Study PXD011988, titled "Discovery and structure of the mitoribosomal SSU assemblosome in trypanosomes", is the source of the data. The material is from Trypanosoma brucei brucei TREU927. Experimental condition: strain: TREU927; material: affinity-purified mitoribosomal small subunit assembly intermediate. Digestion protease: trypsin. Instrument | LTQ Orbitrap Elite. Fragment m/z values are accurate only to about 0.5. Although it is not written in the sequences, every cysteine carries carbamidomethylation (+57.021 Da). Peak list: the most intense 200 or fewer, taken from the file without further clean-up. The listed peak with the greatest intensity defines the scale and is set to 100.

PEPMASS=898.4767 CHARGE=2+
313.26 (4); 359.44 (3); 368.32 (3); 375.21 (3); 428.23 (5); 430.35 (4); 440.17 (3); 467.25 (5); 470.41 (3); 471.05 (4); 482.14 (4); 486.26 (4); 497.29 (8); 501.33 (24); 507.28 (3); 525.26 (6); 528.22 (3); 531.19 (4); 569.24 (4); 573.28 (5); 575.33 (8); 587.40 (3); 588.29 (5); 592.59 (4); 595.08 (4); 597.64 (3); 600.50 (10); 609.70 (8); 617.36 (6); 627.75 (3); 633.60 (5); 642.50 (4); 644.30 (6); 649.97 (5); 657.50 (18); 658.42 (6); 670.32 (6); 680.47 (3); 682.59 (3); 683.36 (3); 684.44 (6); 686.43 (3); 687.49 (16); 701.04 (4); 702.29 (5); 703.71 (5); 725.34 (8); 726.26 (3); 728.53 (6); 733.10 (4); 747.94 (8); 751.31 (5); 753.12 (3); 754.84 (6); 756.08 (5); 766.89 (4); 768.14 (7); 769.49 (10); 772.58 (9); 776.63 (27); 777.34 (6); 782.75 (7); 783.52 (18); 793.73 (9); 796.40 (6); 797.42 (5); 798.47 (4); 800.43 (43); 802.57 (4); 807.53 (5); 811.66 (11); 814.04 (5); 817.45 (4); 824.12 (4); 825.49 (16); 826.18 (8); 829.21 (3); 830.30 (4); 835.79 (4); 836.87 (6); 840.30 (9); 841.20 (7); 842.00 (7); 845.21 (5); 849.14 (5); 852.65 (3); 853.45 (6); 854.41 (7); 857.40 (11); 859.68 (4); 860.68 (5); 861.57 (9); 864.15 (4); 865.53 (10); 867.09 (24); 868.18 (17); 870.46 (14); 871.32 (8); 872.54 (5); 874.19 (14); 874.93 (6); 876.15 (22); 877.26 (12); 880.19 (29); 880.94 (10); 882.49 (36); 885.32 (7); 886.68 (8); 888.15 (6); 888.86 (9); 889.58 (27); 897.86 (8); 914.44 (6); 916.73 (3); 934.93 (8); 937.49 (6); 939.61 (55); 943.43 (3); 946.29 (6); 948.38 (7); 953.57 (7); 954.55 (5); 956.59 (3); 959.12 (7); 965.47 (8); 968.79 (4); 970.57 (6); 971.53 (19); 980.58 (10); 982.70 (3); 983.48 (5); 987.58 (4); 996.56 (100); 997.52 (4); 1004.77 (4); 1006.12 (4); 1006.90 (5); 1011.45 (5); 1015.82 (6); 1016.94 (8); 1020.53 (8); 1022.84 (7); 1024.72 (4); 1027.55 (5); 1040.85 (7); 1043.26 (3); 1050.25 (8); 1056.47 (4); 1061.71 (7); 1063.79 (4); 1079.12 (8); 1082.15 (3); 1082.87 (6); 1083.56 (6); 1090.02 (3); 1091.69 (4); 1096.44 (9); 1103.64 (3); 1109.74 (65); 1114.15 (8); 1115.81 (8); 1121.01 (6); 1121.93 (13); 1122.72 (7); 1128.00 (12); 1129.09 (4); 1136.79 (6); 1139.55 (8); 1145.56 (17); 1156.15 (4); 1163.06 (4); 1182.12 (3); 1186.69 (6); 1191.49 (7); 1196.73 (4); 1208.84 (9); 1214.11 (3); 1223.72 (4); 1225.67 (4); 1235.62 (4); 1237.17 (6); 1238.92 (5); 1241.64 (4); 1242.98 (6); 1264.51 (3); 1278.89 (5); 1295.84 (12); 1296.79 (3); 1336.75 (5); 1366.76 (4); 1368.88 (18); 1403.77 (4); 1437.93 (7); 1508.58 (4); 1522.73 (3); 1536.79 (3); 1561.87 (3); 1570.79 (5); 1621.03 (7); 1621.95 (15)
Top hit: NVDVCVIGGGPAGVAAALR
Conf.: confident
Modified residues: only the fixed ones | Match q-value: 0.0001 | Taxon: Trypanosoma brucei | Stretches of unproven order: N1-V4, A16-L18
Annotation:
428.23,b4
430.35,y4
501.33,y5
588.29,b5
600.50,y6
657.50,y7
658.42,y7+i
670.32,b6-NH3
687.49,b6
728.53,y8
783.52,b7-NH3
800.43,b7
825.49,y9
857.40,b8
865.53,y10-NH3
882.49,y10
889.58,precursor-H2O²⁺
914.44,b9
939.61,y11
971.53,b10
996.56,y12
997.52,y12+i
1109.74,y13
1139.55,b12
1196.73,b13
1208.84,y14
1295.84,b14
1296.79,b14+i
1366.76,b15
1368.88,y15
1621.95,b18